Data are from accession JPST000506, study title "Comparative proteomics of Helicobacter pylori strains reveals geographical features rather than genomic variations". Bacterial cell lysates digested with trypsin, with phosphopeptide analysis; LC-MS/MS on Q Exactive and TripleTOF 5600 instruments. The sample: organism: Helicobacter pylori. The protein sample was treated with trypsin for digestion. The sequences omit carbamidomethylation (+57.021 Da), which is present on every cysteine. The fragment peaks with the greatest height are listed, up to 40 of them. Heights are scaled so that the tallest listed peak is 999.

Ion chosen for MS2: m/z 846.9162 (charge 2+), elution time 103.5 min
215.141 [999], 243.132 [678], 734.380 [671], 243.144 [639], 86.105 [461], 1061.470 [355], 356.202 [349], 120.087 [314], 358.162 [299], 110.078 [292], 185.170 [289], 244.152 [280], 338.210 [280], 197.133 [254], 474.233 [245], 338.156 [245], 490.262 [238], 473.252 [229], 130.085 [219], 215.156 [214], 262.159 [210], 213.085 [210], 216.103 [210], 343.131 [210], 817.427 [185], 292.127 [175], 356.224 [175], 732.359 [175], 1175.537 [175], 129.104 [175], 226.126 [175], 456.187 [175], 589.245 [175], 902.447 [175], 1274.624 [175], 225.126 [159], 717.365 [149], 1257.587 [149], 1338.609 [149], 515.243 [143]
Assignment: EIIVLDEM[Oxidation]PFQTNK
Probability: 0.90
Modifications: oxidation on M8
Formula: C75H121N17O25S
Theoretical neutral mass: 1691.8440 Da
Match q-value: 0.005
From protein: DNA gyrase subunit A (gyrA, P48370)
Neutral mass: 1691.818 Da
Fragment matches:
215.141 [999] a2, 243.132 [678] b2, 734.380 [671] y6, 243.144 [639] y2-18, 86.105 [461] ?, 1061.470 [355] ?, 356.202 [349] ?, 120.087 [314] ?, 358.162 [299] int. LDE, 110.078 [292] ?, 185.170 [289] ?, 244.152 [280] ?, 338.210 [280] b3-18, 197.133 [254] ?, 474.233 [245] int. PFQT, 338.156 [245] ?, 490.262 [238] y4, 473.252 [229] y4-17, 130.085 [219] y1-17, 215.156 [214] ?, 262.159 [210] ?, 213.085 [210] ?, 216.103 [210] ?, 343.131 [210] ?, 817.427 [185] y7-64, 292.127 [175] ?, 356.224 [175] b3, 732.359 [175] ?, 1175.537 [175] ?, 129.104 [175] y1-18, 226.126 [175] ?, 456.187 [175] ?, 589.245 [175] ?, 902.447 [175] ?, 1274.624 [175] ?, 225.126 [159] b2-18, 717.365 [149] y6-17, 1257.587 [149] ?, 1338.609 [149] ?, 515.243 [143] ?